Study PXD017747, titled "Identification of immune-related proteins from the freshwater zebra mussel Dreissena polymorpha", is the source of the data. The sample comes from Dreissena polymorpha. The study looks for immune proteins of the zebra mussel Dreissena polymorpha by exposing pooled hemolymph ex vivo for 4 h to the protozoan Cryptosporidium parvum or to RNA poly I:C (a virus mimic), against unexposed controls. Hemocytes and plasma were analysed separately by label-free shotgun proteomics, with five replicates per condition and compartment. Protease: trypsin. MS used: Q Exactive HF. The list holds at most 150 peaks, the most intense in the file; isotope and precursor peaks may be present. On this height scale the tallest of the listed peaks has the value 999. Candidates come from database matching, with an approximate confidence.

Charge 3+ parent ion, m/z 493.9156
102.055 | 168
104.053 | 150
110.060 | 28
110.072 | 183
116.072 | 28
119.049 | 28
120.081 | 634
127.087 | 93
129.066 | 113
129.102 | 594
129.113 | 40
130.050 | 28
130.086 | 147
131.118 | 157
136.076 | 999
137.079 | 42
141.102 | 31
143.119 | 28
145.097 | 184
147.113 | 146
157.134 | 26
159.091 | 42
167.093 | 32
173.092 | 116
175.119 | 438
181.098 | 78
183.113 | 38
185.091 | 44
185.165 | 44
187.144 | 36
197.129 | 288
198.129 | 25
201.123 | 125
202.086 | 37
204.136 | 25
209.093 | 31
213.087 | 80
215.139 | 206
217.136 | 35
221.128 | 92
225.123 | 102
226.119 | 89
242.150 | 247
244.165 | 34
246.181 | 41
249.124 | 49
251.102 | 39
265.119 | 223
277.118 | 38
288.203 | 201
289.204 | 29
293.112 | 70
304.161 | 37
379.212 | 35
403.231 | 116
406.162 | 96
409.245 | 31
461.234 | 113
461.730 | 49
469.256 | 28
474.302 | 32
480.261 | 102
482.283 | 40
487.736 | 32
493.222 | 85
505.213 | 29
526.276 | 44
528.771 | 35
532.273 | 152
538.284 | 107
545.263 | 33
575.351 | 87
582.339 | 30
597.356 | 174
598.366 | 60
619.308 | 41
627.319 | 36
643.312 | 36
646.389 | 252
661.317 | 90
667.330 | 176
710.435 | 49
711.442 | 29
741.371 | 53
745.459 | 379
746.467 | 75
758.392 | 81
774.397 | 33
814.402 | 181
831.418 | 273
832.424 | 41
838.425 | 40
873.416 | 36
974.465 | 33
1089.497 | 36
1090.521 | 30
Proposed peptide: EIYDKGLEEVER
P(correct): 99%
Modified residues: none | Molecular formula: C64H102N16O24 | Bonds covered: 9 of 11 | From protein: DUF885 domain-containing protein (DPMN_139419, A0A9D4G8J4) | Organism: Dreissena polymorpha | Neutral mass: 1478.725 Da
Interpreted peaks:
175.12: y1
304.16: y2
403.23: y3
532.27: y4
661.32: y5
774.40: y6
831.42: y7
480.26: y8^2+
619.31: y10^2+
643.31: y5-H2O
814.40: y7-NH3
528.77: y9-H2O^2+
667.33: y11-NH3^2+
225.12: b2-H2O
102.06: a1
215.14: a2
129.11: immonium R
136.08: immonium Y
137.08: immonium Y 13C
832.42: y7 13C